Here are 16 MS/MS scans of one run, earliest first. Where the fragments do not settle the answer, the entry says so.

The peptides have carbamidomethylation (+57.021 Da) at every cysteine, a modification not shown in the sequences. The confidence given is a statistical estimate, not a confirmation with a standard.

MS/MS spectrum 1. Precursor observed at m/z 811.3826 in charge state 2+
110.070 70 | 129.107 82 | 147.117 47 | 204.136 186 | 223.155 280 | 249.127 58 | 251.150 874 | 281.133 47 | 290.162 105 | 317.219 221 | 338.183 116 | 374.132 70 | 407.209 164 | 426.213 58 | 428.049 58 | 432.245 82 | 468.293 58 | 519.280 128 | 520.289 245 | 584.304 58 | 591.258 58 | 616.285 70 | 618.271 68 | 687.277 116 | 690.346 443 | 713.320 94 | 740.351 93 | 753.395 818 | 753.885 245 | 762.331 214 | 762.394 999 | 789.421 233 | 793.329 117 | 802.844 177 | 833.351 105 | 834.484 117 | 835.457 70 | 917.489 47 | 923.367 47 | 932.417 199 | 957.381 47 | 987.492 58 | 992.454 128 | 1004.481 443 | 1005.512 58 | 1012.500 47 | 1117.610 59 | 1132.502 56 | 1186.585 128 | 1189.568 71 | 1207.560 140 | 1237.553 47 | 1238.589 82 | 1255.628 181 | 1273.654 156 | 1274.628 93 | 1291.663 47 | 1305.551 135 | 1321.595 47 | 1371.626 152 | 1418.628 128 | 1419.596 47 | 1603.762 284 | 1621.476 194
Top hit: HLSS[+79.9663]LSQVGNSDIGK - 85%; alternatively HLSSLS[+79.9663]QVGNSDIGK - 5%
Same sequence; the site is what is uncertain.
Calculated monoisotopic mass: 1620.7509 Da
Matched intensity: 60%
Neutral mass: 1620.751 Da
Explained peaks (top candidate): precursor-H3PO4++ 762.39; b2 251.15; y7 690.35; y10 1004.48; a2 223.16; b5-H3PO4 520.29; y8 789.42; y3 317.22; b8 932.42; y2 204.14; b4-H3PO4 407.21; y13-H3PO4 1273.65; y13 1371.63; b12-H3PO4 1207.56; b12 1305.55; y5 519.28; y12-H3PO4 1186.59; b13 1418.63; b3 338.18; b6-H2O 687.28; b7 833.35; y4 432.25; imm. H 110.07; internal GNSD 374.13; y6-NH3 616.29; b5 618.27; y10-NH3 987.49; b10-H3PO4 1005.51

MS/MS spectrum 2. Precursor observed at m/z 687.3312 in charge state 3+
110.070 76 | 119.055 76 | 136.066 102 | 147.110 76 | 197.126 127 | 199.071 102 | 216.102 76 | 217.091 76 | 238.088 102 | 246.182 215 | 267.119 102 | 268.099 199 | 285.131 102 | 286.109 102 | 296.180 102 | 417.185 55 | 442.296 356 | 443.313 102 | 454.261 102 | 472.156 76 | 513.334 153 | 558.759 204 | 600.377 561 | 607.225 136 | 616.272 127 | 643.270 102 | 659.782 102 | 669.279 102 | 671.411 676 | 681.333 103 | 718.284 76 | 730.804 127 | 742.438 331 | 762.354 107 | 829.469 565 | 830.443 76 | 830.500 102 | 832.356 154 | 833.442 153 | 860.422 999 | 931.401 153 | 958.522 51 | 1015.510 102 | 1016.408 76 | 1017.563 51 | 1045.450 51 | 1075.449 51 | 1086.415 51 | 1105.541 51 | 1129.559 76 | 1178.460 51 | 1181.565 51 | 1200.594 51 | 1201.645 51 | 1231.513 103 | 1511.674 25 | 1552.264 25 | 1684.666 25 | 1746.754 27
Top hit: SQS[+79.9663]LNHLANGESAASAPVVK - 90%; alternatively S[+79.9663]QSLNHLANGESAASAPVVK - 10%
Same sequence; the site is what is uncertain.
Calculated monoisotopic mass: 2058.9735 Da
Matched intensity: 49%
Neutral mass: 2058.972 Da
Explained peaks (top candidate): y7 671.41; y9 829.47; y6 600.38; y4 442.30; y8 742.44; y2 246.18; y5 513.33; b8-H3PO4 833.44; b8 931.40; b14++ 730.80; precursor-H2O+++ 681.33; b11 1231.51; b2-NH3 199.07; b12++ 659.78; imm. H 110.07; y1 147.11; b2 216.10; y17-H2O++ 830.44; y10 958.52; b9 1045.45

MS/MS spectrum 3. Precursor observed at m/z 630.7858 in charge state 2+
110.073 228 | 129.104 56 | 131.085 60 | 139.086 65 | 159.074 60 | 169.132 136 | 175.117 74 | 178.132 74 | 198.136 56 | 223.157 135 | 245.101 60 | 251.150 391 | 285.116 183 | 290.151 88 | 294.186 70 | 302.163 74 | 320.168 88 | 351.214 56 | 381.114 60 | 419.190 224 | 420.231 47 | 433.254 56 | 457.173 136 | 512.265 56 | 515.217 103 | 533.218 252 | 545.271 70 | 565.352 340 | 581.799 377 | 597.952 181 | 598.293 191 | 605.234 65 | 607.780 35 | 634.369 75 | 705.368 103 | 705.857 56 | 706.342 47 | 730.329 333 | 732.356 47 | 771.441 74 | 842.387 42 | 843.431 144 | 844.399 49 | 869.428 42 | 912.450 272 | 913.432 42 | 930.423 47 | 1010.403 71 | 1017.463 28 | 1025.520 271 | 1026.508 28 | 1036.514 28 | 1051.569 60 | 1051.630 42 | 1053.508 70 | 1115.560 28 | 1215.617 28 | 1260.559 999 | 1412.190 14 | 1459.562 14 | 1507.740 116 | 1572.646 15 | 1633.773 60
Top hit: HLS[+79.9663]LPVDEDR - 99%
Calculated monoisotopic mass: 1259.5547 Da
Matched intensity: 51%
Neutral mass: 1259.557 Da
Explained peaks: precursor 1260.56; b2 251.15; precursor-H3PO4++ 581.80; y6 730.33; y8-H3PO4 912.45; y9-H3PO4 1025.52; imm. H 110.07; y3 419.19; y7 843.43; a2 223.16; b3-H3PO4 320.17; y2 290.15; y1 175.12; y8 1010.40; b4-H3PO4 433.25; b7 842.39

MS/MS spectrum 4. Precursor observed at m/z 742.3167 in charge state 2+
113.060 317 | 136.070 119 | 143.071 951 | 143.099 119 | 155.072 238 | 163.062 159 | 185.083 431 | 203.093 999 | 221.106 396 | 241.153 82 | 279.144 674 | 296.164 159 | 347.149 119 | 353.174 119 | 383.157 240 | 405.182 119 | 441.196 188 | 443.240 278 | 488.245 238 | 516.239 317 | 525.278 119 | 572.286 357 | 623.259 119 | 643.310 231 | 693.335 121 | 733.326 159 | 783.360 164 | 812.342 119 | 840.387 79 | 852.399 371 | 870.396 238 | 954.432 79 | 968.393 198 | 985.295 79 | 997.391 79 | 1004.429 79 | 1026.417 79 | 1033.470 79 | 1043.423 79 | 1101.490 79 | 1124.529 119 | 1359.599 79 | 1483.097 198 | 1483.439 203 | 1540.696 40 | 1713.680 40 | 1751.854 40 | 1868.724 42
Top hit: [-17.0265]-QALGYS[+79.9663]SAAENGPR - 45%; alternatively [-17.0265]-QALGYSS[+79.9663]AAENGPR - 40%
Same sequence; the site is what is uncertain.
Neutral mass: 1482.619 Da
Explained peaks (top candidate): y5 572.29; y4 443.24; y9 968.39; b3 296.16; precursor-H2O++ 733.33; precursor-H3PO4++ 693.34; y10-H3PO4 1033.47

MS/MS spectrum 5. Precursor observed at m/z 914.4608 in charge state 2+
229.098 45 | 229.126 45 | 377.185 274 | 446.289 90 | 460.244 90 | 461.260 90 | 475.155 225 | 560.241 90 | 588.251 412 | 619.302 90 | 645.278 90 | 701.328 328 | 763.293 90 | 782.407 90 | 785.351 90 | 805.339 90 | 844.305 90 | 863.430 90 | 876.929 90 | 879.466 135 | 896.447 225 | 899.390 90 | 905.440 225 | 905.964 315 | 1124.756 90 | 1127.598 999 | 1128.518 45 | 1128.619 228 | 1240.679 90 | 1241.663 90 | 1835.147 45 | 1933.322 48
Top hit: [-17.0265]-QPS[+79.9663]VLIPEVALGTPSEK - 90%
Calculated monoisotopic mass: 1826.9067 Da
Matched intensity: 58%
Neutral mass: 1826.907 Da
Explained peaks: y11 1127.60; b5 588.25; b6 701.33; precursor-NH3++ 905.96; b4-H3PO4 377.19; b4 475.16; precursor-H2O++ 905.44; y4 460.24; y12 1240.68

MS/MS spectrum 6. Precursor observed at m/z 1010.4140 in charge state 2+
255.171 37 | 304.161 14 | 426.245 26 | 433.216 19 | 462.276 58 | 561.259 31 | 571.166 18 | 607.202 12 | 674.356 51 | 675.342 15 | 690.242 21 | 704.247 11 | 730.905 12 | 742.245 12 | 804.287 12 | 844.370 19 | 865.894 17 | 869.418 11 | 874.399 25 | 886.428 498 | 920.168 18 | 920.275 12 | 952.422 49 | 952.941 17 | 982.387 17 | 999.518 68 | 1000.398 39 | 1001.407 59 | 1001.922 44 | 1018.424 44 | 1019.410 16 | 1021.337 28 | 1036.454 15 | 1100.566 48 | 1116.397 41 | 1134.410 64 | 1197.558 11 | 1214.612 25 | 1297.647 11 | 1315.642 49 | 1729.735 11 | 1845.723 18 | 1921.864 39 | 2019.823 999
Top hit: SSSDT[+79.9663]M[+15.9949]TNTLPDLQEER - 40%; alternatively SSS[+79.9663]DTM[+15.9949]TNTLPDLQEER - 40%; alternatively S[+79.9663]SSDTM[+15.9949]TNTLPDLQEER - 10%
Same sequence; the site is what is uncertain.
Neutral mass: 2018.813 Da
Explained peaks (top candidate): precursor 2019.82; y7 886.43; y8 999.52; b10 1134.41; precursor-H2O++ 1001.41; y5 674.36; y11 1315.64; y9 1100.57; precursor-NH3++ 1001.92; b10-H2O 1116.40; y4 561.26; b9 1021.34; y15-H3PO4++ 874.40; y10 1214.61; y3 433.22; b16 1845.72; y2 304.16; b6-H3PO4 607.20; b8 920.28; y10-NH3 1197.56; y7-NH3 869.42; y11-H2O 1297.65

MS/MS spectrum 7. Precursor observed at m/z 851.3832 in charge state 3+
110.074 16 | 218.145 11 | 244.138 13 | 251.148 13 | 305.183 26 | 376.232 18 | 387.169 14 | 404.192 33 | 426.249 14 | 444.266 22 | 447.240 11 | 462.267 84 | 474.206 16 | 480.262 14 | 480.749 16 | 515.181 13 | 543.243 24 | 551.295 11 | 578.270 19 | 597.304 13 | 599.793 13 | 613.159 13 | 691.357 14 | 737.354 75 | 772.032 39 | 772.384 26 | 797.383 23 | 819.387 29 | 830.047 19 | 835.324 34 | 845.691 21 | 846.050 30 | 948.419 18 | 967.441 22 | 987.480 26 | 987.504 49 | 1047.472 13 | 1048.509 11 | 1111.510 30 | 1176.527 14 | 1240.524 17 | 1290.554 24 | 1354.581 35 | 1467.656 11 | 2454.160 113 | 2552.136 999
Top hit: GT[+79.9663]PIRDDLHINEGSEM[+15.9949]LGSESAK - 90%
Calculated monoisotopic mass: 2551.1262 Da
Matched intensity: 68%
Neutral mass: 2551.128 Da
Explained peaks: precursor 2552.14; b7-H3PO4 737.35; b9-H3PO4 987.50; y13 1354.58; b7 835.32; y11 1111.51; y3 305.18; b9++ 543.24; y9 967.44; precursor-NH3+++ 845.69; y6 578.27; precursor-CH4SO+++ 830.05; b8 948.42; y12 1240.52; imm. H 110.07; y7 691.36; b10++ 599.79; y14 1467.66

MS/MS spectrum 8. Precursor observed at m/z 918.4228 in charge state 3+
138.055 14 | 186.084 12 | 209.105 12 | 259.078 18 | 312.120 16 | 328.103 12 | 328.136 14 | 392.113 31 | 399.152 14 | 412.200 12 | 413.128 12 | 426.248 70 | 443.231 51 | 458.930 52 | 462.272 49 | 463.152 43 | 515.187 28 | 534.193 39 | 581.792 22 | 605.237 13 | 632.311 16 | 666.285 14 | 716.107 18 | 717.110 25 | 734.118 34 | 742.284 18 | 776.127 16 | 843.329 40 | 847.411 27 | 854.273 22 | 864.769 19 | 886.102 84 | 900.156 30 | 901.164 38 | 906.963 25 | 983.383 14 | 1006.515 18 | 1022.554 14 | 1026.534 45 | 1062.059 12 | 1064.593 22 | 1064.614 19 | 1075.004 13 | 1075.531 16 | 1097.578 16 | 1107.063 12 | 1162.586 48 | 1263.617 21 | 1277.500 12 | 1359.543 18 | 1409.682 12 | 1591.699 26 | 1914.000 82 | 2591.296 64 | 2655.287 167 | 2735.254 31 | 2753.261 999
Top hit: [+42.0106]-SM[+15.9949]DAAAHTASSTSTLTPSVS[+79.9663]LRPGGGR - 50%; alternatively [+42.0106]-SM[+15.9949]DAAAHTASSTSTLTPS[+79.9663]VSLRPGGGR - 40%
Same sequence; the site is what is uncertain.
Neutral mass: 2752.247 Da
Explained peaks (top candidate): precursor 2753.26; y20-H3PO4 1914.00; y5 443.23; y11 1162.59; b4 463.15; b8 843.33; b5 534.19; b3 392.11; b16 1591.70; y11-H3PO4 1064.59; y11++ 581.79; y12 1263.62; b2-H2O 259.08; b7 742.28; b14-H2O 1359.54; y12++ 632.31; b4-CH4SO 399.15; b10-H2O 983.38; y21++ 1075.00

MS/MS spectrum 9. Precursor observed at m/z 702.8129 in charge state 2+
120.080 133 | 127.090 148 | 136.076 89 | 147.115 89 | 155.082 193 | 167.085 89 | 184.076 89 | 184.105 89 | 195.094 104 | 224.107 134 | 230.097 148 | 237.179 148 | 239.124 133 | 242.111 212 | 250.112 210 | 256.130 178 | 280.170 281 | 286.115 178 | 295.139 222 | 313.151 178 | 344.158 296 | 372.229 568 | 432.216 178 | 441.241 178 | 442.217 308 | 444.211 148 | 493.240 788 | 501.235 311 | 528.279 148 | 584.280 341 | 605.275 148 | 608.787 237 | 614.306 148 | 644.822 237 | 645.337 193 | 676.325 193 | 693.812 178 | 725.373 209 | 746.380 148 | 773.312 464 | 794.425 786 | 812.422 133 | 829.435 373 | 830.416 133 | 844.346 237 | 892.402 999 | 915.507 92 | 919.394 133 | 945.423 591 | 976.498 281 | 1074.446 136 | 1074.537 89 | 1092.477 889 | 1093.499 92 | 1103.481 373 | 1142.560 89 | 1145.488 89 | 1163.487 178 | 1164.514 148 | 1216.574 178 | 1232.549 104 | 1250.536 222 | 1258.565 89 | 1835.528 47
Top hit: GPSAFTAFSS[+79.9663]PQK - 95%
Calculated monoisotopic mass: 1403.6122 Da
Matched intensity: 35%
Neutral mass: 1403.611 Da
Explained peaks: y9 1092.48; y8 945.42; y3 372.23; y6 773.31; y7 844.35; b4-H2O 295.14; y11 1250.54; b3 242.11; b2 155.08; internal PSA 256.13; b4 313.15; y4-H3PO4 441.24; precursor-H2O++ 693.81; y5-H3PO4 528.28; y7-H3PO4 746.38; y9-H2O 1074.45; imm. F 120.08; y11-H2O 1232.55; y1 147.12; y10-H2O 1145.49

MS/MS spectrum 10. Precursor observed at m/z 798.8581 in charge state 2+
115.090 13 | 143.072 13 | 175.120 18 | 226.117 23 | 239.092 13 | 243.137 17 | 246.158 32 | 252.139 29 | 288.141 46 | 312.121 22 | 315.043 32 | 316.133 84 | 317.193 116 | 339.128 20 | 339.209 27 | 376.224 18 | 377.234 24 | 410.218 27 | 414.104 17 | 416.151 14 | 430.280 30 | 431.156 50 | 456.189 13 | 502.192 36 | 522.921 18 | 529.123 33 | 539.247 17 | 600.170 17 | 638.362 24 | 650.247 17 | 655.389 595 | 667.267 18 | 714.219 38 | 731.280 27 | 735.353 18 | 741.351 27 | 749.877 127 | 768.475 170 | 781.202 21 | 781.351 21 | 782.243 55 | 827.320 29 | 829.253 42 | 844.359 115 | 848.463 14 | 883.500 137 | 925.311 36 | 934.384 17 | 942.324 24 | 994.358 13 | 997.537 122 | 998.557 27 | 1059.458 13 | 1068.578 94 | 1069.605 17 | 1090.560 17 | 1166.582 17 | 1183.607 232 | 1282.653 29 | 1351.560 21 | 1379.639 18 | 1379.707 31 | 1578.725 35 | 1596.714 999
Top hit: M[+15.9949]S[+79.9663]VDANDLPQLAAR - 99%
Calculated monoisotopic mass: 1595.7015 Da
Matched intensity: 82%
Neutral mass: 1595.702 Da
Explained peaks: precursor 1596.71; y6 655.39; y11 1183.61; y7 768.48; y8 883.50; precursor-H3PO4++ 749.88; y9 997.54; y3 317.19; b8-H3PO4 844.36; y10 1068.58; b3-H3PO4 316.13; b4-H3PO4 431.16; b7 829.25; b6 714.22; b5-H3PO4 502.19; b8-NH3 925.31; y2 246.16; b2 315.04; y4 430.28; y12 1282.65; b7-H3PO4 731.28; y6-NH3 638.36; b8 942.32; internal PQ 226.12; b12 1351.56; y1 175.12; y7-NH3++ 376.22; b3 414.10; b5 600.17; y11-NH3 1166.58

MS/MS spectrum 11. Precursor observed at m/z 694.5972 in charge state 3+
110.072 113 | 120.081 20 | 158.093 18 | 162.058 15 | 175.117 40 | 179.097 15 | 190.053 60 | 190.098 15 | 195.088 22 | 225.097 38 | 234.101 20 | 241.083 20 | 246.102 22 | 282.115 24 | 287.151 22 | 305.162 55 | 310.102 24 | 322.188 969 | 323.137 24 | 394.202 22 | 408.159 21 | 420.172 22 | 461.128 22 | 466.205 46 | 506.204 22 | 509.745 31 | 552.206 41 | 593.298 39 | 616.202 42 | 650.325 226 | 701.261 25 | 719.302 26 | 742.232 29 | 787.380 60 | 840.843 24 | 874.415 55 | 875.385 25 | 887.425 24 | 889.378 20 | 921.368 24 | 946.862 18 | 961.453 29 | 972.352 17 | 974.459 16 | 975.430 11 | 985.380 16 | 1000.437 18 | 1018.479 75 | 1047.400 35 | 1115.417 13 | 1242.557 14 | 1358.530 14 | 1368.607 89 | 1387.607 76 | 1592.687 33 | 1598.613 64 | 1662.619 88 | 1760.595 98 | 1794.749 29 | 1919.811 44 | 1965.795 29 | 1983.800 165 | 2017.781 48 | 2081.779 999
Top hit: [+42.0106]-M[+15.9949]DSSHGS[+79.9663]SHGSSHGGVDFR - 80%; alternatively [+42.0106]-M[+15.9949]DSSHGSS[+79.9663]HGSSHGGVDFR - 5%
Same sequence; the site is what is uncertain.
Neutral mass: 2080.770 Da
Explained peaks (top candidate): precursor 2081.78; y2 322.19; y6 650.33; imm. H 110.07; b17 1760.60; y14-H3PO4 1368.61; b17-H3PO4 1662.62; y10 1018.48; y7 787.38; b1 190.05; y8 874.42; y2-NH3 305.16; b5 616.20; b5-CH4SO 552.21; y1 175.12; y5 593.30; internal SH 225.10; y16-H3PO4 1592.69; y10++ 509.75; b7-H3PO4 742.23; y9 961.45; y18-H3PO4 1794.75; internal HG 195.09; y7++ 394.20; b4-H2O 461.13; imm. F 120.08; b2-CH4SO 241.08; y1-NH3 158.09; y18++ 946.86; a1 162.06; y12 1242.56

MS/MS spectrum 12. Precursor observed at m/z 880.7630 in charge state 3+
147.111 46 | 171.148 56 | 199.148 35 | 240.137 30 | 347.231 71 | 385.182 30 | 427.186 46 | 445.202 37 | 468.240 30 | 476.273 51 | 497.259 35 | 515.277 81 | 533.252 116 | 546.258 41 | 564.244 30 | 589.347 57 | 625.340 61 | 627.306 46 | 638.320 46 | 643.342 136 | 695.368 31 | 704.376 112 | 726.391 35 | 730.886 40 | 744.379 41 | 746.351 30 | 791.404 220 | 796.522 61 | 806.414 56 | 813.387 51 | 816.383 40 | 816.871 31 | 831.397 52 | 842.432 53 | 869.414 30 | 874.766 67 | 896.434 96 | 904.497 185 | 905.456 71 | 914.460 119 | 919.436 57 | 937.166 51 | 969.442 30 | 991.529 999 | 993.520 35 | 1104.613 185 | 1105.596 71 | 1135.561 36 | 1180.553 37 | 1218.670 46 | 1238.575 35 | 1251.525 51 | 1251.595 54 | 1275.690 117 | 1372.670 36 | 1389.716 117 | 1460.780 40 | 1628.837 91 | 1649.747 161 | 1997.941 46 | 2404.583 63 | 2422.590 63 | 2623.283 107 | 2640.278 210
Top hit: VVSQTQTST[+79.9663]PAANGNISLSDLETVK - 55%; alternatively VVSQTQTS[+79.9663]TPAANGNISLSDLETVK - 40%
Same sequence; the site is what is uncertain.
Neutral mass: 2639.267 Da
Explained peaks (top candidate): y9 991.53; y7 791.40; precursor 2640.28; y8 904.50; y10 1104.61; b16 1649.75; b6 643.34; b9-H3PO4 914.46; y12 1275.69; y13 1389.72; y6 704.38; y17-H2O++ 896.43; y16 1628.84; b5 515.28; y3 347.23; precursor-H2O+++ 874.77; b6-H2O 625.34; y5 589.35; a2 171.15; y16-NH3++ 806.41; y4 476.27; y11 1218.67; y1 147.11; y19 1997.94; b7 744.38; y14++ 730.89; y14 1460.78; internal SQTQ 445.20; y13-NH3 1372.67; b7-H2O 726.39; b2 199.15; y13++ 695.37

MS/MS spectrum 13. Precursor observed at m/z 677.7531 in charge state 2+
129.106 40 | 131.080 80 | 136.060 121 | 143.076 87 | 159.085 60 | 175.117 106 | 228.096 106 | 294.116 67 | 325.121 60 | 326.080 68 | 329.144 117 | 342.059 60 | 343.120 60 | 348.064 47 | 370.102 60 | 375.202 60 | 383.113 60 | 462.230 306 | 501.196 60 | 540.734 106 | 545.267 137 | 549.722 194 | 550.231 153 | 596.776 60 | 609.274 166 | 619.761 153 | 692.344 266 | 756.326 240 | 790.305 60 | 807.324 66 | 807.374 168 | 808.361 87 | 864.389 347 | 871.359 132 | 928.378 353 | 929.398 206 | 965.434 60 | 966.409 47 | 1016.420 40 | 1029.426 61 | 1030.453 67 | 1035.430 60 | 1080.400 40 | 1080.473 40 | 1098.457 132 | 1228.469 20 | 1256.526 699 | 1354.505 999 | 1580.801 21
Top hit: SAS[+79.9663]TGDFM[+15.9949]SAER - 90%; alternatively S[+79.9663]ASTGDFM[+15.9949]SAER - 5%
Same sequence; the site is what is uncertain.
Calculated monoisotopic mass: 1353.4908 Da
Matched intensity: 35%
Neutral mass: 1353.492 Da
Explained peaks (top candidate): y8 928.38; y4 462.23; y6 756.33; y10-H3PO4++ 549.72; y5 609.27; y5-CH4SO 545.27; y7 871.36; y10-H3PO4 1098.46; b4-H3PO4 329.14; y1 175.12; b3-H3PO4 228.10; a2 131.08; b3 326.08; y9 1029.43; y9-CH4SO 965.43; y3 375.20; b6-H3PO4 501.20

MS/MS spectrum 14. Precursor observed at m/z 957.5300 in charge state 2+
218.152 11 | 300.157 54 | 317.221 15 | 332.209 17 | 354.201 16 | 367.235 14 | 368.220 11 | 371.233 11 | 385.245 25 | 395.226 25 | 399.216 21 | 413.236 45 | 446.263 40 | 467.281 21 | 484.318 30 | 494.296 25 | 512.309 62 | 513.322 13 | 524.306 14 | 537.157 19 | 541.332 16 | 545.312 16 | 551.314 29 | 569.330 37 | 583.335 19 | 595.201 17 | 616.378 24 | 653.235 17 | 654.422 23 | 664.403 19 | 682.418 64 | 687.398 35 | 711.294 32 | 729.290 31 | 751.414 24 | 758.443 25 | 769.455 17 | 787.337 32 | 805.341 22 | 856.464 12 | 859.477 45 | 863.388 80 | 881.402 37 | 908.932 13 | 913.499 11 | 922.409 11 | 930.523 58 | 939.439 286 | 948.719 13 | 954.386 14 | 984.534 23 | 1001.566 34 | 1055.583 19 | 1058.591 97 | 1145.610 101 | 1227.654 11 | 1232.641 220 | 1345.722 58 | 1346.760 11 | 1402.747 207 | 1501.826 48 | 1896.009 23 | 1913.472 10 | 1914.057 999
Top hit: EGLLVGISSGAATAAAVEVAK - 99%
Calculated monoisotopic mass: 1913.0470 Da
Matched intensity: 75%
Neutral mass: 1913.045 Da
Explained peaks: precursor 1914.06; y14 1232.64; y16 1402.75; y13 1145.61; y12 1058.59; b7 682.42; b5 512.31; y10 930.52; y15 1345.72; b3 300.16; y17 1501.83; y9 859.48; b4 413.24; y4 446.26; b6 569.33; y7 687.40; y11 1001.57; b6-H2O 551.31; b5-H2O 494.30; b4-H2O 395.23; y8 758.44; a4 385.25; y6 616.38; y17++ 751.41; b11 984.53; a7 654.42; b7-H2O 664.40; b12 1055.58; b8 769.46; a6 541.33; y3 317.22; b9 856.46; b10 913.50; y2 218.15; b14 1227.65

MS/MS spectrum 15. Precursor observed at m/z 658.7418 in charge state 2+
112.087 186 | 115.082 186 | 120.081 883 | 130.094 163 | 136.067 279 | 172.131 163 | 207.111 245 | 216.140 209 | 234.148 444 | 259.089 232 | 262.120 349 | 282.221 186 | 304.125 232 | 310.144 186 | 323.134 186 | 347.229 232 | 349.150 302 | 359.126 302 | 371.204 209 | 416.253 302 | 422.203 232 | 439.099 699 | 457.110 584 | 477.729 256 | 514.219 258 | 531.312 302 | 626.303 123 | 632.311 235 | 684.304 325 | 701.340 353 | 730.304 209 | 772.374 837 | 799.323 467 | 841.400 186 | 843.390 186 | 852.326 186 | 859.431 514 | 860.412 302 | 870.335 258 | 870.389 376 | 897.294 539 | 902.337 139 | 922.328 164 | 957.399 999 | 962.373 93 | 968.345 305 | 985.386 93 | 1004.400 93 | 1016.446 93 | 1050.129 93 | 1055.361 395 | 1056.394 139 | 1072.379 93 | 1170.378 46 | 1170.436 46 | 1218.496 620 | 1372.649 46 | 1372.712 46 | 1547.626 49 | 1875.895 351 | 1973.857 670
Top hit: GGFSAS[+79.9663]TDS[+79.9663]LSK - 80%; alternatively GGFSAST[+79.9663]DS[+79.9663]LSK - 10%
Same sequence; the site is what is uncertain.
Neutral mass: 1315.469 Da
Explained peaks (top candidate): y9-H3PO4 957.40; imm. F 120.08; y7 897.29; y7-H3PO4 799.32; y2 234.15; y9 1055.36; b3 262.12; y8 968.35; b4 349.15; y4-H3PO4 416.25; y4 514.22; y3 347.23; y6 730.30; b10-H3PO4 985.39; b11-H3PO4 1072.38; b11 1170.38

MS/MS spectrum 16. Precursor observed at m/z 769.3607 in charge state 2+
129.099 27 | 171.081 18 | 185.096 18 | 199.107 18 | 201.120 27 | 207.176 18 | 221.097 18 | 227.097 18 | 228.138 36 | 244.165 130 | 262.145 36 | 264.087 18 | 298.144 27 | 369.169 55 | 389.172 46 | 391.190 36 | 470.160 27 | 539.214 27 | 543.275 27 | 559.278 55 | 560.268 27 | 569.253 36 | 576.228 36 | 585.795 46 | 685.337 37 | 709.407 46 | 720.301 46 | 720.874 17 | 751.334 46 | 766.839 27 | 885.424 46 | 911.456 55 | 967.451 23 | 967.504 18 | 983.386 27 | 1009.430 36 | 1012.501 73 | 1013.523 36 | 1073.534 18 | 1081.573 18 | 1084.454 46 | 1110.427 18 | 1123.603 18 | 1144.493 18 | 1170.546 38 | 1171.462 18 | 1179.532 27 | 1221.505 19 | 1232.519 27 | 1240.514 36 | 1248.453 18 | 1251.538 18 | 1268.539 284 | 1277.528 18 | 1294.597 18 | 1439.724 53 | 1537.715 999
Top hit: LGVPSTTVGS[+79.9663]PAEDK - 65%; alternatively LGVPSTT[+79.9663]VGSPAEDK - 10%; alternatively LGVPST[+79.9663]TVGSPAEDK - 10%
Same sequence; the site is what is uncertain.
Neutral mass: 1536.707 Da
Explained peaks (top candidate): y12 1268.54; y5 559.28; y12-H3PO4++ 585.80; y9-H3PO4 885.42; y10 1084.45; y12-H3PO4 1170.55; y2 262.15; y3 391.19; y11-H3PO4 1073.53; y12-NH3 1251.54

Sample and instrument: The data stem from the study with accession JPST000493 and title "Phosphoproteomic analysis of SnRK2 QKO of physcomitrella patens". Experimental condition: organism: Physcomitrella patens. Proteolysis was carried out with trypsin. MS/MS acquired on TripleTOF 5600.